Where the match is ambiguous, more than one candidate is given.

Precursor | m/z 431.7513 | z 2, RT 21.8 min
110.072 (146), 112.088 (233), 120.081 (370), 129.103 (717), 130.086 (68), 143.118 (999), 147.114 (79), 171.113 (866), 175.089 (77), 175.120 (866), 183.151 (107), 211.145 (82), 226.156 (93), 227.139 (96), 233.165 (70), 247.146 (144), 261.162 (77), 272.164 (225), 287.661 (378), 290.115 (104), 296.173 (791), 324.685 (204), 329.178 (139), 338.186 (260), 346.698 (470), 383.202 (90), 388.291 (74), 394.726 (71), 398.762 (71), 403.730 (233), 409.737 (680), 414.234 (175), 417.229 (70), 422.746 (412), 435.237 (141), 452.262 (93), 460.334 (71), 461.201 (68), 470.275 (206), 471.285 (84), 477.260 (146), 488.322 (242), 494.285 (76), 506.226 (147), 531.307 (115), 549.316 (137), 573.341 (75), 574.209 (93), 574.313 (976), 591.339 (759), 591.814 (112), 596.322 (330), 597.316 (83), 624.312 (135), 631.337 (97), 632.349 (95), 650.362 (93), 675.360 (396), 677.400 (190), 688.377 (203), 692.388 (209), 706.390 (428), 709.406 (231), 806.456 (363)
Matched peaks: 175.120 y1, 494.285 y3, 591.339 y4, 296.173 y4 2+, 692.388 y5, 346.698 y5 2+, 171.113 b2, 272.164 b3, 688.377 b6, 477.260 y3-NH3, 574.313 y4-NH3, 287.661 y4-NH3 2+, 675.360 y5-NH3, 338.186 y5-NH3 2+, 394.726 y6-NH3 2+, 143.118 a2, 422.746 precursor-H2O 2+, 417.229 int PYR, 112.088 immonium R-NH3
ID: GLTPYRR (0.80)
Neutral mass: 861.488 Da

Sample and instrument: The sample was prepared from Acididesulfobacillus acetoxydans. The sample: strain: DSM 29876; material: cells; medium: anoxic basal medium with glycerol and yeast extract; time: mid-exponential phase; treatment: sulfate as electron acceptor (20 mM sulfate). Protease: trypsin. Instrument: Orbitrap Exploris 480; fragmentation: HCD.